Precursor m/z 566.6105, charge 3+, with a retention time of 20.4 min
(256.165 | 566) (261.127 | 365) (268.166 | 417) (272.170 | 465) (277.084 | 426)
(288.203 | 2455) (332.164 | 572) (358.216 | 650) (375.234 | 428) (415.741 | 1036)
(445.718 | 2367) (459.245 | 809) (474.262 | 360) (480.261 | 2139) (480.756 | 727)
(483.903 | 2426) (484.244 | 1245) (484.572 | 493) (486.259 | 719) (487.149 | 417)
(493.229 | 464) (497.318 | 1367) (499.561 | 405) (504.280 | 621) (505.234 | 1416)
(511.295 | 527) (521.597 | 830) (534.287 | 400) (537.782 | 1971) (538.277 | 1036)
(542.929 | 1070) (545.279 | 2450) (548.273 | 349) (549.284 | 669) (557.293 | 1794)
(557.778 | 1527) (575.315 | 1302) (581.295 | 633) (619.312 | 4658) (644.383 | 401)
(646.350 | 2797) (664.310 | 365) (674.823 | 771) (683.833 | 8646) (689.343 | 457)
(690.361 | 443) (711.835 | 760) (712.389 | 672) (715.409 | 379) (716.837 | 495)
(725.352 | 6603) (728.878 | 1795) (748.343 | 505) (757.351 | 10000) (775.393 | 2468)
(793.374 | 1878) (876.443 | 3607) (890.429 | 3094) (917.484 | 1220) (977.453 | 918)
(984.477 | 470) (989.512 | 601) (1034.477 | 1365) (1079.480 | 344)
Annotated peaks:
288.20,y2
474.26,y4
415.74,y7(2+)
480.26,y8(2+)
537.78,y9(2+)
619.31,y10(2+)
683.83,y11(2+)
757.35,y12(2+)
505.23,y12(3+)
542.93,y13(3+)
332.16,b3
674.82,y11-18(2+)
725.35,y12-64(2+)
748.34,y12-18(2+)
268.17,b3-64
545.28,precursor-64(3+)
Interpretation: ALM[+15.9949]EYDESLRGELR (99%)
Theoretical neutral mass: 1696.8090 Da
Share of listed intensity explained: 48%
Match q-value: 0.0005
Precursor neutral mass: 1696.810 Da
Order not shown by the fragments: S8-R10, G11-E12, L13-R14

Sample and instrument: Protease used: trypsin. Acquisition: HCD on Orbitrap Exploris 480.